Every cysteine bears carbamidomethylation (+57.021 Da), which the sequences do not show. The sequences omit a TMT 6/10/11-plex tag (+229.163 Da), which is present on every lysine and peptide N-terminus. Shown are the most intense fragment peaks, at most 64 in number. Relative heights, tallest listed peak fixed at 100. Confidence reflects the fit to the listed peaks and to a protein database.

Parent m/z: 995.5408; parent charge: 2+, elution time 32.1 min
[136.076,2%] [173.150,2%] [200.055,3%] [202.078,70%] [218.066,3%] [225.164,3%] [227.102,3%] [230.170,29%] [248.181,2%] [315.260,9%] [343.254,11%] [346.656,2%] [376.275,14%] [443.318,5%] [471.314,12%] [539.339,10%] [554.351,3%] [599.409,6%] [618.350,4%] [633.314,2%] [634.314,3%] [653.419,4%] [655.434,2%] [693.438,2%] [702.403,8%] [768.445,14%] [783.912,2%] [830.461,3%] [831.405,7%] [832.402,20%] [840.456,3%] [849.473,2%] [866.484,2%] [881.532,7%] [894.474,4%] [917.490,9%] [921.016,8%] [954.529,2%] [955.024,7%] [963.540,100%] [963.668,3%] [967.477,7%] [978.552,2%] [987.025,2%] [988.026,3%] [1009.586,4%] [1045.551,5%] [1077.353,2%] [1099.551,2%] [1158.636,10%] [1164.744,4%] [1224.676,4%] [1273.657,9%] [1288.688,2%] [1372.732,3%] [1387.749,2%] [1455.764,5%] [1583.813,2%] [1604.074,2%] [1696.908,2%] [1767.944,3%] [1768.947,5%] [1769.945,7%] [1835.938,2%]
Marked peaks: 136.08 imm Y, 230.17 whole tag, 315.26 a1+, 343.25 b1+, 376.28 y1+, 443.32 a2+, 471.31 b2+, 539.34 y2+, 554.35 b3-CH4SO+, 618.35 b3+, 653.42 b4-CH4SO+, 702.40 y3+, 768.45 b5-CH4SO+, 830.46 y4+, 881.53 b6-CH4SO+, 917.49 y5+, 963.54 prec-CH4SO++, 987.03 prec-NH3++, 1009.59 b7-CH4SO+, 1045.55 y6+, 1158.64 y7+, 1224.68 b9-CH4SO+, 1273.66 y8+, 1288.69 b9+, 1372.73 y9+, 1387.75 b10-CH4SO+, 1455.76 y10-CH4SO+
Best match: IQM(ox)VDLQSQYYK (almost certain, 99%)
Mods: oxidation on M3
Matched intensity: 59%
Bonds covered: 11 of 11
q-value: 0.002
Neutral mass: 1989.067 Da
Residues whose order the peaks leave open: none

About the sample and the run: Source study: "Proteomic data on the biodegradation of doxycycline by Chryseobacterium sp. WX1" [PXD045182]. Biological source: Chryseobacterium sp. P567. Protease for the digest: trypsin. The measurements used Orbitrap Exploris 480 as the mass spectrometer and HCD for fragmentation.